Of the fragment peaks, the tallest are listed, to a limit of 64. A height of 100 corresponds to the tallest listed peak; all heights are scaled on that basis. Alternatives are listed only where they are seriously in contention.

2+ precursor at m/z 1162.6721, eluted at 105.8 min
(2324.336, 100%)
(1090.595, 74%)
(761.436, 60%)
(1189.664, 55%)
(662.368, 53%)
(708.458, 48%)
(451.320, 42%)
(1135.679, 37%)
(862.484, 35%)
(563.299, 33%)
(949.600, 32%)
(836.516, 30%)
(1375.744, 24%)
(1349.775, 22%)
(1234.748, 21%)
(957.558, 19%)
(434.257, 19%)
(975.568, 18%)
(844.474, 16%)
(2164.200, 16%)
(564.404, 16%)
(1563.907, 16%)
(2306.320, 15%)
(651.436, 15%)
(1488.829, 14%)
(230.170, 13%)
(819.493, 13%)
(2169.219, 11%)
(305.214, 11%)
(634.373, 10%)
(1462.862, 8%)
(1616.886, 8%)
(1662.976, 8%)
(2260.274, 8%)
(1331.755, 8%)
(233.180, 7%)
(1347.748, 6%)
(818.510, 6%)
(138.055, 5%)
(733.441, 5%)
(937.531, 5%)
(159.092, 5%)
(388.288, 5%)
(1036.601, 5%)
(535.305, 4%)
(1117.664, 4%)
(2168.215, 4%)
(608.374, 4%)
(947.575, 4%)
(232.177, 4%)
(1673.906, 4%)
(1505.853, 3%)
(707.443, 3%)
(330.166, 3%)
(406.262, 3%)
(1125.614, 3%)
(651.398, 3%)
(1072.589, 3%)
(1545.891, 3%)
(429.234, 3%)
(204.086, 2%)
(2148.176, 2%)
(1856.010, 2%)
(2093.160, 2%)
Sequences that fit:
* (+304.21)-EEVVTIDVWLQGSLK(+304.21)	99%
Modified residues: a TMTpro tag on the N-terminus and a TMTpro tag on K15
Error: +0.5 ppm
Matched intensity: 89%
Backbone bonds with an ion: 14 of 14
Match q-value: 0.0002
Order taken from the database: none
Interpreted peaks: y1 (451.320); y2 (564.404); y3 (651.436); y4 (708.458); y5 (836.516); y6 (949.600); y7 (1135.679); y8 (1234.748); y9 (1349.775); y10 (1462.862); y11 (1563.907); y12 (1662.976); b1 (434.257); b2 (563.299); b3 (662.368); b4 (761.436); b5 (862.484); b6 (975.568); b7 (1090.595); b8 (1189.664); b9 (1375.744); b10 (1488.829); b11 (1616.886); b12 (1673.906); y5-H2O (818.510); y5-NH3 (819.493); y7-H2O (1117.664); y9-H2O (1331.755); y11-H2O (1545.891); y14-NH3(2+) (937.531); b5-H2O (844.474); b6-H2O (957.558); b7-H2O (1072.589); b14-H2O (1856.010); a1 (406.262); a2 (535.305); a3 (634.373); a4 (733.441); a6 (947.575); a9 (1347.748); parent (2324.336); internal TID (330.166); internal EVVT (429.234); immonium W (159.092); tag ion (305.214)

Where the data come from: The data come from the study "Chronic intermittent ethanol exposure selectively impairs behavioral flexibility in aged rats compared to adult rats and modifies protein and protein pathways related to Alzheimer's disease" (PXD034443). Sample species: Rattus norvegicus. The sample: material: hippocampus; time: young adult (8 weeks old at start); tmt mix: ethanol gavage and water gavage rats; fraction: 6. Proteins were proteolysed with trypsin. Measured on Q Exactive HF.